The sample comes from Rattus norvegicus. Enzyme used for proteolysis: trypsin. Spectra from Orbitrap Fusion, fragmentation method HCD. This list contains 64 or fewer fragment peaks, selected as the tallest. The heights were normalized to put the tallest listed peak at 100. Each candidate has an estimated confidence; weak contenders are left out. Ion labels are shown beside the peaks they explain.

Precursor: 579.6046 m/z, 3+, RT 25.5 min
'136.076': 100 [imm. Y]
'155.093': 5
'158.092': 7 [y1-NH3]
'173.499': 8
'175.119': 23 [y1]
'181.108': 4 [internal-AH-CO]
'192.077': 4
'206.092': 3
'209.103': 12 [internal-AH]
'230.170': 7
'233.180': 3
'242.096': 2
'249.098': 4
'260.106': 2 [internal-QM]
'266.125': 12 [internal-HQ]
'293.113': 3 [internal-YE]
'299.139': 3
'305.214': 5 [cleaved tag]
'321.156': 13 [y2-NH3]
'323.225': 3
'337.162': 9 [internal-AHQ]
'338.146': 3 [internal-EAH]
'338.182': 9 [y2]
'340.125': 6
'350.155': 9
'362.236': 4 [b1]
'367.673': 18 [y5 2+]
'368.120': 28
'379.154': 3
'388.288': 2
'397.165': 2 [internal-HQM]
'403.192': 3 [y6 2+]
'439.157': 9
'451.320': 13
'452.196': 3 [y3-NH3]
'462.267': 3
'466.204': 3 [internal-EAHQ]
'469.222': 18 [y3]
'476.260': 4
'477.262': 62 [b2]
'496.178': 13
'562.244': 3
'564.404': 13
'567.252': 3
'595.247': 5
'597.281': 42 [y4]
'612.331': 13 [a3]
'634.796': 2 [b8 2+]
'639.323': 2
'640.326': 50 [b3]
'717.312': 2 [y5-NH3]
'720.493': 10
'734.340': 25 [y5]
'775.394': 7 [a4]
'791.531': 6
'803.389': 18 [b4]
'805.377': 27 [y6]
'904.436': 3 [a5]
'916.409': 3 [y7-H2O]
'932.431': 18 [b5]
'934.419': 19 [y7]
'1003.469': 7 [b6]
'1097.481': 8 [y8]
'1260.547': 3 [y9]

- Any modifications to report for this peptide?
  Yes: a TMTpro tag on the N-terminus.

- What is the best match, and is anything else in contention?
  [TMTpro]-GDYYEAHQMYR (0.99)

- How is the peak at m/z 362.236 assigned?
  The annotation at m/z 362.236 is b1, which stands for the first residue (G), charge 1+.

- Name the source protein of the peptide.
  Sad1 and UNC84 domain containing 1 (Get4, A0A8I6A965), residues 40 to 50.

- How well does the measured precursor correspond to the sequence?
  Expected m/z 579.6056; deviation -1.7 ppm.

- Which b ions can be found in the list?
  b1, b2, b3, b4, b5, b6 and b8.